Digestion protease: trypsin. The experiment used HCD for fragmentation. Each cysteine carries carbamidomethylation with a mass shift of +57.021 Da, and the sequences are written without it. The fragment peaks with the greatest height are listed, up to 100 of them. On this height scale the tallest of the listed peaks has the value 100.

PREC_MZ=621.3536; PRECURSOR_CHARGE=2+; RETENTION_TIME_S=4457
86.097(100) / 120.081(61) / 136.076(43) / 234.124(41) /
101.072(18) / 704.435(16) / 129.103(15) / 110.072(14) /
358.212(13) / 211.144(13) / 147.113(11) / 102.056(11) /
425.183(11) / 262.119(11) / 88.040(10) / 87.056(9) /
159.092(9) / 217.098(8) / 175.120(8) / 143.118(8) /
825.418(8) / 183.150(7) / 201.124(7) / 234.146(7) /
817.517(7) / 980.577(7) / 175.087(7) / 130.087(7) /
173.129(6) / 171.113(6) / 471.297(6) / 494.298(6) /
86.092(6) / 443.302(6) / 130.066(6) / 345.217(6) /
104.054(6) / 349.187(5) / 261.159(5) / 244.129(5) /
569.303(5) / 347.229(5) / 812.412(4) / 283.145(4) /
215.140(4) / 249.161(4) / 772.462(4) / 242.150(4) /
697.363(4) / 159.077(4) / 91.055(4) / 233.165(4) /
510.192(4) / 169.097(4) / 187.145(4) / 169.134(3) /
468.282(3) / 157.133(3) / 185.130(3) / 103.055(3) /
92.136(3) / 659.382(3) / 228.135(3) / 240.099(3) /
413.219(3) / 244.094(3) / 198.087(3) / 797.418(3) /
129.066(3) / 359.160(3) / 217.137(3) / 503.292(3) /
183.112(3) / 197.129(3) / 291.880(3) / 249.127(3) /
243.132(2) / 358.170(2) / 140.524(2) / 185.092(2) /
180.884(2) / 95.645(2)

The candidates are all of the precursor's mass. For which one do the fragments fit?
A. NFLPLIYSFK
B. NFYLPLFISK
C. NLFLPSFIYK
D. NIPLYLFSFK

Answer: B

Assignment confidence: 99%
Marked peaks:
147.113 y1
234.146 y2
347.229 y3
494.298 y4
704.435 y6
817.517 y7
980.577 y8
262.119 b2
425.183 b3
129.103 y1-H2O
130.087 y1-NH3
87.056 a1
234.124 a2
173.129 internal IS-CO
183.112 internal IS-H2O
183.150 internal LP-CO
201.124 internal IS
211.144 internal LP
233.165 internal LF-CO
261.159 internal LF
358.212 internal PLF
471.297 internal LPLF
86.097 immonium L/I
120.081 immonium F
136.076 immonium Y